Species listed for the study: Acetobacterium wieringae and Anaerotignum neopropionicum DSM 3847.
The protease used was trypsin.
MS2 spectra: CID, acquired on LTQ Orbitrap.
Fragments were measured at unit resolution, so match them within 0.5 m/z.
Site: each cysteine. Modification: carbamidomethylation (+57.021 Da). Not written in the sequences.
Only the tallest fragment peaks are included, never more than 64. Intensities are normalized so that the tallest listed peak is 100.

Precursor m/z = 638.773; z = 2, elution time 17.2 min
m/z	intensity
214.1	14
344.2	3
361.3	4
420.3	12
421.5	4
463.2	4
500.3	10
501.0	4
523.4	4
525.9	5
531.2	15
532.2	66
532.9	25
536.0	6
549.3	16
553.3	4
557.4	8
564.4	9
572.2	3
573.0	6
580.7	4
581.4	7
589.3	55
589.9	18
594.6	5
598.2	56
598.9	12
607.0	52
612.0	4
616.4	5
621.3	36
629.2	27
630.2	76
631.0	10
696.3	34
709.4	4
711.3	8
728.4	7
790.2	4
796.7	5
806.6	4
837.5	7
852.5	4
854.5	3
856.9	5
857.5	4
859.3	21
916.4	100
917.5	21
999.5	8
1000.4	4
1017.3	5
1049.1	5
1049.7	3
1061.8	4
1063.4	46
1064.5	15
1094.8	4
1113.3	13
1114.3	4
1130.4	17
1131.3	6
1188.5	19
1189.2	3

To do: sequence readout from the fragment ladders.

The precursor appears at m/z 638.773 with charge 2+; its neutral mass is 1275.531 Da.

The y-ion series, read from the C-terminus, with a start of 19.018 (water plus a proton):
y? 420.3: +401.3 = a gap of unknown composition
y? 549.3: +129.0 = E
y? 696.3: +147.0 = a mass that would fit F, or M(+15.99)
y? 859.3: +163.0 = Y
y? 916.4: +57.1 = G
y? 1063.4: +147.0 = a mass that would fit F, or M(+15.99)
The gap from the last y ion to the whole peptide (MH+) is 213.1, which corresponds to a gap that could be G + R, or N + V

The b ions, taken from the N-terminus, build up from a proton (1.007):
b2 214.1: +213.1 = a gap that could be G + R, or N + V
b? 728.4: +514.3 = a gap of unknown composition
b? 1017.3: +288.9 = a gap that could be C(+57.02) + E
b? 1130.4: +113.1 = L/I
MH+ less water exceeds the last b ion by 128.1, corresponding to K/Q

Between the cleavages of b 1017.3 and y 420.3, by the precursor mass: 160.1 = C(+57.02)

Partial sequence: {213.1}{147.0}GY{147.0}ECL(K/Q). L stands for leucine or isoleucine, which have the same mass.

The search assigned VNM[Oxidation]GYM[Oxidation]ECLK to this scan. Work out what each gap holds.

VN accounts for the 213.1 gap (calc. 213.111).
M[Oxidation] accounts for the 147.0 gap (calc. 147.035).
M[Oxidation] accounts for the 147.0 gap (calc. 147.035).
Its calculated mass is 1275.530 Da, and the precursor gives 1275.531.

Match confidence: confident, 99%
What each peak is:
420.3: y3
549.3: y4
696.3: y5
859.3: y6
916.4: y7
1063.4: y8
589.3: y9^2+
214.1: b2
728.4: b6
1017.3: b8
1130.4: b9
531.2: y4-18
344.2: b3-17
711.3: b6-17
1113.3: b9-17
553.3: a5
532.2: y8^2+ or y4-17
630.2: parent-18^2+
917.5: y7 iso1
1064.5: y8 iso1
1114.3: b9-17 iso1
1131.3: b9 iso1